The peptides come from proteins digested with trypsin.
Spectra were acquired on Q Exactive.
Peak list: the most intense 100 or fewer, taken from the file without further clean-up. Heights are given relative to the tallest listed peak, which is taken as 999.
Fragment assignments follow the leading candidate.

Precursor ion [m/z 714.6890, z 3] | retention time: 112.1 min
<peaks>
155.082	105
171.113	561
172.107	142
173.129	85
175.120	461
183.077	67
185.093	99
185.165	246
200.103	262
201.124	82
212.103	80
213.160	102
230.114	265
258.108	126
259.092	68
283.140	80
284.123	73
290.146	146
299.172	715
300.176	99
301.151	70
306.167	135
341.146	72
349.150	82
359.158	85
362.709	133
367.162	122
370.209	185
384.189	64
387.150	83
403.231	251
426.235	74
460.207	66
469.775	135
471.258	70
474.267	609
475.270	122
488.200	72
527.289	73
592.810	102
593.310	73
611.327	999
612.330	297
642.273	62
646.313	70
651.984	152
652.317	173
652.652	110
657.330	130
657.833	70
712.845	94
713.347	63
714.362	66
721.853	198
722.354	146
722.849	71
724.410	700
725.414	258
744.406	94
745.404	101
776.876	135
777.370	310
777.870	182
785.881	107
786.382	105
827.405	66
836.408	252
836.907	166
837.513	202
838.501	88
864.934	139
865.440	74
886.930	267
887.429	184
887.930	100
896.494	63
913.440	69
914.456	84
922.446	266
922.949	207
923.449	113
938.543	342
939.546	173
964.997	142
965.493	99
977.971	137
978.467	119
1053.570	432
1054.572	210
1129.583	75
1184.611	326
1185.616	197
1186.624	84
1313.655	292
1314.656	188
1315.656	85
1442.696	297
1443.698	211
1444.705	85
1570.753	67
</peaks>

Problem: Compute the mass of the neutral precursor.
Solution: A neutral mass of 2141.045 Da follows from (m/z − 1.00728) × 3.

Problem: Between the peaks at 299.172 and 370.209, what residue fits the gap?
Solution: The residue matching the gap of 71.037 is alanine (A), residue mass 71.037.

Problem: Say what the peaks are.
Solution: 171.113 b2, 172.107 int QA-CO, 175.120 y1, 200.103 int QA, 212.103 int TQ-H2O, 230.114 int TQ, 258.108 int QE, 259.092 int EE, 283.140 int QAT-H2O, 290.146 y2, 299.172 b3, 300.176 b3 isotope, 301.151 int QAT, 306.167 y5^2+, 341.146 int TQE-H2O, 359.158 int TQE, 362.709 y6^2+, 370.209 b4, 387.150 int QEE, 403.231 y3, 460.207 int TTQE, 469.775 y8^2+, 471.258 b5, 474.267 y4, 475.270 y4 isotope, 488.200 int TQEE, 527.289 y9^2+, 592.810 y10^2+, 593.310 y10^2+ isotope, 611.327 y5, 612.330 y5 isotope, 657.330 y11^2+, 657.833 y11^2+ isotope, 712.845 y12-H2O^2+, 713.347 y12-H2O^2+ isotope, 721.853 y12^2+, 722.354 y12^2+ isotope, 724.410 y6, 725.414 y6 isotope, 776.876 y13-H2O^2+, 777.370 y13-NH3^2+, 777.870 y13-NH3^2+ isotope, 785.881 y13^2+, 786.382 y13^2+ isotope, 827.405 y14-H2O^2+, 836.408 y14^2+, 836.907 y14^2+ isotope, 886.930 y15^2+, 887.429 y15^2+ isotope, 887.930 y15^2+ 2nd isotope, 913.440 y16-H2O^2+, 922.446 y16^2+, 922.949 y16^2+ isotope, 923.449 y16^2+ 2nd isotope, 938.543 y8, 939.546 y8 isotope, 977.971 y17-NH3^2+, 978.467 y17-NH3^2+ isotope, 1053.570 y9, 1054.572 y9 isotope, 1184.611 y10, 1185.616 y10 isotope, 1186.624 y10 2nd isotope, 1313.655 y11, 1314.656 y11 isotope, 1315.656 y11 2nd isotope, 1442.696 y12, 1443.698 y12 isotope, 1444.705 y12 2nd isotope, 1570.753 y13

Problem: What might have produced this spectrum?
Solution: GIQATTQEEMDTIIHALDR (0.99)

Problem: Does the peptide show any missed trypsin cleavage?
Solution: Zero missed sites.